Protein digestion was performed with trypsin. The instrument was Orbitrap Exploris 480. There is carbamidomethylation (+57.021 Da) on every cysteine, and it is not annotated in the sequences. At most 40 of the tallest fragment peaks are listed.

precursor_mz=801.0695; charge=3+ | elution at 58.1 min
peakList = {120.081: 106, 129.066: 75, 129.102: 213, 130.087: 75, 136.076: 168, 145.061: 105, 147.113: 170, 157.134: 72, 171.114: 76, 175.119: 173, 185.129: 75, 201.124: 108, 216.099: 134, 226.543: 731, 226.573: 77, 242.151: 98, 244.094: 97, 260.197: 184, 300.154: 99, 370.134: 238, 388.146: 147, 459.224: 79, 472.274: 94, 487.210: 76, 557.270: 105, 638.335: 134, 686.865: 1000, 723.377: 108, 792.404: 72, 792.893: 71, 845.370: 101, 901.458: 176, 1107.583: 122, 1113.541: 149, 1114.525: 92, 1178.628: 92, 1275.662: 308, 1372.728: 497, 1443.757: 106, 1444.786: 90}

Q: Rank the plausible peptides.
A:
* SGAGDVTAADIAPPAGVEVHNPDLK, 99%

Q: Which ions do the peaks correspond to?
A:
147.113,y1
260.197,y2
472.274,y4
723.377,y6
1107.583,y10
1178.628,y11
1275.662,y12
638.335,y12^2
1372.728,y13
686.865,y13^2
1443.757,y14
145.061,b2
216.099,b3
388.146,b5
487.210,b6
845.370,b10
129.102,y1-H2O
130.087,y1-NH3
370.134,b5-H2O
129.066,int(GA)
157.134,int(IA-CO)
185.129,int(IA)
201.124,int(VT)
244.094,int(AGD)
300.154,int(ADI)